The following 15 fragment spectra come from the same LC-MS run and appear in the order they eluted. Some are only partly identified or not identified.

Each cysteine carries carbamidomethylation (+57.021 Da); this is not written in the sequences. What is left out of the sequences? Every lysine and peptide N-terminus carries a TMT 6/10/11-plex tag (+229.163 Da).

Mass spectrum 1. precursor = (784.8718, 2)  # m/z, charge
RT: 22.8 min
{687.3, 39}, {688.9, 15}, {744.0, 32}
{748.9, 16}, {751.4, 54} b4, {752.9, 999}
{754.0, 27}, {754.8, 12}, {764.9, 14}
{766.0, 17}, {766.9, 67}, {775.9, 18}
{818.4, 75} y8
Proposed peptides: {"M[+15.9949]QMDGNVSGTQR": 0.35, "MQM[+15.9949]DGNVSGTQR": 0.20, "something unlisted": 0.45}
Localization is not certain.

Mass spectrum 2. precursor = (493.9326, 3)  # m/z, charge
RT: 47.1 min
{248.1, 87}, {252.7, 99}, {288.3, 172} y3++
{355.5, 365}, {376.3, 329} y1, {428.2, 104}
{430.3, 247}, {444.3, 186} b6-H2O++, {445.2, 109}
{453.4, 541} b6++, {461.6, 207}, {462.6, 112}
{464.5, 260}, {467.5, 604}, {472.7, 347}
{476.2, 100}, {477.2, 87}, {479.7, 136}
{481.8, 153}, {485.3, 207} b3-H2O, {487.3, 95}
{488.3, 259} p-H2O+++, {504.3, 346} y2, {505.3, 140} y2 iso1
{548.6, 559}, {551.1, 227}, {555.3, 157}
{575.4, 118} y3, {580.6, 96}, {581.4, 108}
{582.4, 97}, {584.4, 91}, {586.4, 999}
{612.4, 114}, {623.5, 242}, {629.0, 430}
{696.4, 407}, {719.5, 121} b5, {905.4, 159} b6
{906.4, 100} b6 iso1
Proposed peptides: {"GTDDTWAQK": 0.95}

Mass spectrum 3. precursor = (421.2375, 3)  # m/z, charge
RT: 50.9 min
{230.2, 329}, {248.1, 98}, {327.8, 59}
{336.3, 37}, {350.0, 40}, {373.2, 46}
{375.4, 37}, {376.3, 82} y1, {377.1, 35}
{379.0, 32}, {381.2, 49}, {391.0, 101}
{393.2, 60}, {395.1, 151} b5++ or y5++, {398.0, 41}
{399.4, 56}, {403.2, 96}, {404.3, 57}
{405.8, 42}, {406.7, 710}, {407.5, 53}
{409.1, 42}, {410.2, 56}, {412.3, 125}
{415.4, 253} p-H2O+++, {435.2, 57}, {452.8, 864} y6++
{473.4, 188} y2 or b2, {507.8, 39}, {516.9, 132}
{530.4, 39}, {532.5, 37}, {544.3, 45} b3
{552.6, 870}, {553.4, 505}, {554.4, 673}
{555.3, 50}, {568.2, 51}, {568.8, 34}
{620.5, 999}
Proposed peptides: {"QDANMPK": 0.85, "something unlisted": 0.15}

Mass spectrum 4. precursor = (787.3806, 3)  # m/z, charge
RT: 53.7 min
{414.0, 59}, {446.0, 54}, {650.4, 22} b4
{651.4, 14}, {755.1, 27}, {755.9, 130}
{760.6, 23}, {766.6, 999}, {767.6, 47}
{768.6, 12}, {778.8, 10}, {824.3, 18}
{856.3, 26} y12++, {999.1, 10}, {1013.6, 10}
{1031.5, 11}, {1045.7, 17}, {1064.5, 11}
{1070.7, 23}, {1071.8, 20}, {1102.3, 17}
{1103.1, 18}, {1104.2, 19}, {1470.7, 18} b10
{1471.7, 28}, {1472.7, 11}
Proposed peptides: {"AYADSYYYEDGGM[+15.9949]KPR": 0.60, "something unlisted": 0.40}

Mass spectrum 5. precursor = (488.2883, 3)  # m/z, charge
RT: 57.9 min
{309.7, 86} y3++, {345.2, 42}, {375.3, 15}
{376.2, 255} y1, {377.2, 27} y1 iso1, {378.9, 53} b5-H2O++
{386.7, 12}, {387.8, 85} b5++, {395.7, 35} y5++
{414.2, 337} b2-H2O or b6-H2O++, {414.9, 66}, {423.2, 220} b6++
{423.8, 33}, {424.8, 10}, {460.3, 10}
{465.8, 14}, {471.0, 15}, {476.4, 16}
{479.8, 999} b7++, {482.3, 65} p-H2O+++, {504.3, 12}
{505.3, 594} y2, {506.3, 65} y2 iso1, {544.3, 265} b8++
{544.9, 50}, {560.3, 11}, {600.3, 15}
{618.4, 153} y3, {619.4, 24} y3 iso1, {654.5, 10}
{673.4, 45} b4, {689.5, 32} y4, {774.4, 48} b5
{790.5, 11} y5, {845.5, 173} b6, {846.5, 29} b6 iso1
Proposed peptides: {"DSQITAIEK": 0.99}

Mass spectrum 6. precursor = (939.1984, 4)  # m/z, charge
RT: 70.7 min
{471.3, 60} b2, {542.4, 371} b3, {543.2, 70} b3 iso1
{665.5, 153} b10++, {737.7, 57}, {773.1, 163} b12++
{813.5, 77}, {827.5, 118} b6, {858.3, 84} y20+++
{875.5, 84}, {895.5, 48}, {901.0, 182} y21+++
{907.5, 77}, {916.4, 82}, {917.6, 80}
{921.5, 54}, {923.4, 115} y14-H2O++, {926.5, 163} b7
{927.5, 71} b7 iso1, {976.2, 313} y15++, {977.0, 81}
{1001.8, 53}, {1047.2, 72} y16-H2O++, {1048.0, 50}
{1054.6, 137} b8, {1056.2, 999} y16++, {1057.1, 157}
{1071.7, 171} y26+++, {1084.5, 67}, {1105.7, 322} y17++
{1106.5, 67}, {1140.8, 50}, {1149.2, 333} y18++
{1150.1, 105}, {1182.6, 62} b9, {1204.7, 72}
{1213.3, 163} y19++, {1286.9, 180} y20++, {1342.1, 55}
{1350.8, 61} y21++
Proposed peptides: {"QLAPGMVQQM[+15.9949]QSVCSDCNGEGEVINEKDR": 0.90}

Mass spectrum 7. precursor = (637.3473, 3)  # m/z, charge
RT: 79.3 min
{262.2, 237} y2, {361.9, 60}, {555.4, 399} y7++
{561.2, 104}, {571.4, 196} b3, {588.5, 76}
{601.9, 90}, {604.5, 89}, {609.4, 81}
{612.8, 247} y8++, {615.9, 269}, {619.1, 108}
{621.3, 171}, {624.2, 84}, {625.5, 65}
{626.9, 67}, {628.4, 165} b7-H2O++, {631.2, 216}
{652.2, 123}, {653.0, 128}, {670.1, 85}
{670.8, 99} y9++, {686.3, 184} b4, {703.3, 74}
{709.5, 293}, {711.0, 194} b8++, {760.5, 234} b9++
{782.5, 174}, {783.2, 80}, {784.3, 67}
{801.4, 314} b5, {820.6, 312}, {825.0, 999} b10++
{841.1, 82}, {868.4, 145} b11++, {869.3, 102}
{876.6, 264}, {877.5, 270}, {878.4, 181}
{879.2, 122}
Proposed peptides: {"LLDDDKDFVESR": 0.99}

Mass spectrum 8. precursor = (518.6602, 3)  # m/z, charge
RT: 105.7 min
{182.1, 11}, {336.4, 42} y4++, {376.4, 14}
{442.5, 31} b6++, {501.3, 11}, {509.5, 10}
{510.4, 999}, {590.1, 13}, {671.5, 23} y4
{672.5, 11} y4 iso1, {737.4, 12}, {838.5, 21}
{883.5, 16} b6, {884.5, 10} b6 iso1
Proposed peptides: {"NPLSELPVVK": 0.90}

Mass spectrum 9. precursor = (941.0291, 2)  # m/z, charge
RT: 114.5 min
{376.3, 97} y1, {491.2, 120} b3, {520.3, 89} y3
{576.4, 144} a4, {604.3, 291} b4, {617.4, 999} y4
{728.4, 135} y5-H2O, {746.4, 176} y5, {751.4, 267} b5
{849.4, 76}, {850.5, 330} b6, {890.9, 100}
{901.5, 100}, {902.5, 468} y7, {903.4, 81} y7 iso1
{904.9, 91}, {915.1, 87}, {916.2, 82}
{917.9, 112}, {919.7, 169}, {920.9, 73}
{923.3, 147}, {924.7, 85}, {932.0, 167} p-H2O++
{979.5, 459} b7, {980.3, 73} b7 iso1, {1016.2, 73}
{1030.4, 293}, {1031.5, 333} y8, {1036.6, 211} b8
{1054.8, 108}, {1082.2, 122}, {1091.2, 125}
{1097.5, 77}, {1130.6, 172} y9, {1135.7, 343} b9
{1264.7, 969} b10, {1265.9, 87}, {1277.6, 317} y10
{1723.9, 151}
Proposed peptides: {"GFGIFVEGVEPGSK": 0.99}

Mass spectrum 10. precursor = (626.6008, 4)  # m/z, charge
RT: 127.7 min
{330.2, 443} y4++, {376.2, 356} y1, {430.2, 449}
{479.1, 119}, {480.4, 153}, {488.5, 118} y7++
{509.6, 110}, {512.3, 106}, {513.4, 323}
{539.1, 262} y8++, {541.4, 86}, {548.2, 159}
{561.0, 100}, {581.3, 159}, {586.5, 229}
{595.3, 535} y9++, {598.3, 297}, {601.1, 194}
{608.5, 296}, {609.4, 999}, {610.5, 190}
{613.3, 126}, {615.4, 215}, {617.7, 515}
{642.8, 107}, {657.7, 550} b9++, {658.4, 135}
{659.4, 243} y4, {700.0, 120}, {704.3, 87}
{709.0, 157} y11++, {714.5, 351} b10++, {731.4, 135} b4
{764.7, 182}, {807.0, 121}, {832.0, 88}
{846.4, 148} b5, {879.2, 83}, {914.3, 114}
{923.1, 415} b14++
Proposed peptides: {"EQMIDLQNLLTTQSPSVK": 0.90}

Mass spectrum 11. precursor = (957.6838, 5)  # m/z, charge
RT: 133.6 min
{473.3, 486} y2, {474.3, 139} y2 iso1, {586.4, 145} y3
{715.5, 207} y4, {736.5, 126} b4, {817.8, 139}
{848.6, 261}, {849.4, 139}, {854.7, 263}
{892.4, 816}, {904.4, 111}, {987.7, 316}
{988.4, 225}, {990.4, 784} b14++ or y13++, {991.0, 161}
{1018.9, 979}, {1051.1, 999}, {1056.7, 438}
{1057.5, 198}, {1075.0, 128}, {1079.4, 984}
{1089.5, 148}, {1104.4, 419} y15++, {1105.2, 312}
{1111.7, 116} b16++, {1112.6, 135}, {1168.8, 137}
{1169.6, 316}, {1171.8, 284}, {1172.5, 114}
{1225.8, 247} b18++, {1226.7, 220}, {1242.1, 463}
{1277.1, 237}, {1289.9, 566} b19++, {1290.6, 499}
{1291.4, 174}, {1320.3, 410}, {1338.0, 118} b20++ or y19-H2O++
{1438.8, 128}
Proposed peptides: {"YITEPEM[+15.9949]VFEEHEVNEDIQPMTAFESEKEIELPK": 0.90}

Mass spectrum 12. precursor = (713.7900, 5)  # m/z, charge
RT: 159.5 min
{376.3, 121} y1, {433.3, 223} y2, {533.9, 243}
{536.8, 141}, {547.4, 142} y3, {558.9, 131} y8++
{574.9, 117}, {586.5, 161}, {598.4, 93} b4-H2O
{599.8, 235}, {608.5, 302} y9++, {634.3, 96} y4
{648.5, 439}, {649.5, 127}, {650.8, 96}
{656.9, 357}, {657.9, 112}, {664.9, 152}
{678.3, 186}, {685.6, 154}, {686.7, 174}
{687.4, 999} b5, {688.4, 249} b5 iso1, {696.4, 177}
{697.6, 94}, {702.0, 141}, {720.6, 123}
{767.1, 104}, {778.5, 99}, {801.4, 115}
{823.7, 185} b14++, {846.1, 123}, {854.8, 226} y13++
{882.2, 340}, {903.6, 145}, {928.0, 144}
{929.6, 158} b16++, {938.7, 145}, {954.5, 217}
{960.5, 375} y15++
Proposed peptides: {"VGETAPPNAYTVTDLVEYSIVIQQLSNGK": 0.90}

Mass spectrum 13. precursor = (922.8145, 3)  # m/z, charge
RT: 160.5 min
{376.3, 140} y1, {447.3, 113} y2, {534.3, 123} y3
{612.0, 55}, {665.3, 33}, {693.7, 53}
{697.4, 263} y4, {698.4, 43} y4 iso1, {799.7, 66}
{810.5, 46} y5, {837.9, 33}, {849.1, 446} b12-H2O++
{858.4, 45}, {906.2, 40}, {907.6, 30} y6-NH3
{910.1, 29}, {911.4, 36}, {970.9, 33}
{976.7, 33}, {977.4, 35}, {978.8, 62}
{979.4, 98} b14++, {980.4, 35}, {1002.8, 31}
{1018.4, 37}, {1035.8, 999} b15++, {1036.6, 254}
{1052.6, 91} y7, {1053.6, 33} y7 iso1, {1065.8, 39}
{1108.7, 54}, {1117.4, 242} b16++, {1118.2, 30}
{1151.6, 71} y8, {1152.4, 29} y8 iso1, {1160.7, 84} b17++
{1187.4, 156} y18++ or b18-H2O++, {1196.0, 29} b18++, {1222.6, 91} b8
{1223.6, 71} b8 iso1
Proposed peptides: {"YPEDLEFVYETVQNIYSAK": 0.99}

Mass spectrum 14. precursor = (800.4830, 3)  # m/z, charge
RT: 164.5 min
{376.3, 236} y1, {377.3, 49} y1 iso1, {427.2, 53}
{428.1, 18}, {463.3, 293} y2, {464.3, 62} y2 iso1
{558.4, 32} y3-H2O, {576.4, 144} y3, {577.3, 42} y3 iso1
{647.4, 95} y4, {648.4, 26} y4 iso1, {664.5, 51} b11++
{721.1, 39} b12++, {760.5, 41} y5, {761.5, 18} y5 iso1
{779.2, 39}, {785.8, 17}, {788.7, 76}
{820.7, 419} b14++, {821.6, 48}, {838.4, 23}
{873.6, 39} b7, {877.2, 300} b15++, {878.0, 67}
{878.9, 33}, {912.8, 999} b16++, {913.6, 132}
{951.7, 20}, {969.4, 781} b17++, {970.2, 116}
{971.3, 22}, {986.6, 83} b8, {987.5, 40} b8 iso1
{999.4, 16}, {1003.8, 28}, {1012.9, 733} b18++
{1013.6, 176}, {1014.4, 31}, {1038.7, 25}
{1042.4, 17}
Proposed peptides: {"SSSPTIALPMLLQALALSK": 0.90}

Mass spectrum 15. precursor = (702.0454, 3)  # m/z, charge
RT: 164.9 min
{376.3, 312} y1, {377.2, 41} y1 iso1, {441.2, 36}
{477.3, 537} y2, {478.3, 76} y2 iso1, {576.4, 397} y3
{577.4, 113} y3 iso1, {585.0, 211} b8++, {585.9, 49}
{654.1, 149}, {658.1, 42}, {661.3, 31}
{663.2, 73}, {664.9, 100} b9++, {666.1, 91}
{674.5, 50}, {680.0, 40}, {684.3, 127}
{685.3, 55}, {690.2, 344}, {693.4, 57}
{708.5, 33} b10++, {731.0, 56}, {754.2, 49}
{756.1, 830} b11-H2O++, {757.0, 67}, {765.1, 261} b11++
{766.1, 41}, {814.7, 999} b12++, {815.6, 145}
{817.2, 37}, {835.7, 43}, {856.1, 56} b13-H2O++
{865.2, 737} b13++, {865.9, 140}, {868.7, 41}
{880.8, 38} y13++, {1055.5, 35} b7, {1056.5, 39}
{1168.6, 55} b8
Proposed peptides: {"DLGFMDFICSLVTK": 0.90}

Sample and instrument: Taxonomy: Homo sapiens. The sample: fraction: 18. Proteins were cut into peptides with trypsin. Setup: Orbitrap Fusion Lumos, CID. Fragments were measured at unit resolution, so match them within 0.5 m/z.